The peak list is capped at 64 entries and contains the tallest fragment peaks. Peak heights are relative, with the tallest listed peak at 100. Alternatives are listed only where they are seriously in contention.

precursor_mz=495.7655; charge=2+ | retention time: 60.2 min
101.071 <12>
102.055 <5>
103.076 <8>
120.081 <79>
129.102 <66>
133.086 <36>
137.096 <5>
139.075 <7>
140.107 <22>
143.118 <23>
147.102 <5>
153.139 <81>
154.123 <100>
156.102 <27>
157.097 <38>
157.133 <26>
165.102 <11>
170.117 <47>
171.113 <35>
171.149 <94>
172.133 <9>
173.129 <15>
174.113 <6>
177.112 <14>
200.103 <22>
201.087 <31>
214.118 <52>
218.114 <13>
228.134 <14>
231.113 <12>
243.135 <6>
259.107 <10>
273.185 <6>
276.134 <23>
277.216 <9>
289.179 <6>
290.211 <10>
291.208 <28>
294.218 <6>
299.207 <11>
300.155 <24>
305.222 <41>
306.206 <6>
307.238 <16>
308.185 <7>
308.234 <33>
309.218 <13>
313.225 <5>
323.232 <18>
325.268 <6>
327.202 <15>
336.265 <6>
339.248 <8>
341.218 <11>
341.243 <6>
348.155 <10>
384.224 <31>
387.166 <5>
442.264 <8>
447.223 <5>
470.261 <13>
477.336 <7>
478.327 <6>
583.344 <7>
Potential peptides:
1. (carb)-LGLGLEFQA (90%)
Modifications: carbamylation on the N-terminus; Molecular formula: C45H71N11O14; Protein match: Non-selective voltage-gated ion channel VDAC1 (Vdac1, Q60932); Location: 288-296; Observed mass: 989.516 Da
Fragment annotation:
120.081: immonium F
129.102: a1
214.118: b2
157.097: b1
201.087: y2-NH3
384.224: b4
300.155: internal-GLE
200.103: y2-H2O
327.202: b3
228.134: internal-GLG
218.114: y2
101.071: immonium Q
341.218: internal-GLGL
299.207: a3
348.155: y3-NH3
447.223: internal-GLEF
102.055: immonium E

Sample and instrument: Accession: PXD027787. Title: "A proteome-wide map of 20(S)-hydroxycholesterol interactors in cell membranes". Taxon: Mus musculus. Recorded for this sample: strain: NIH3T3; material: cell lysate; extract: biotinylated 20(S)-hydroxycholesterol probe pulldown. Digestion was done with trypsin. How were the ions fragmented? By HCD.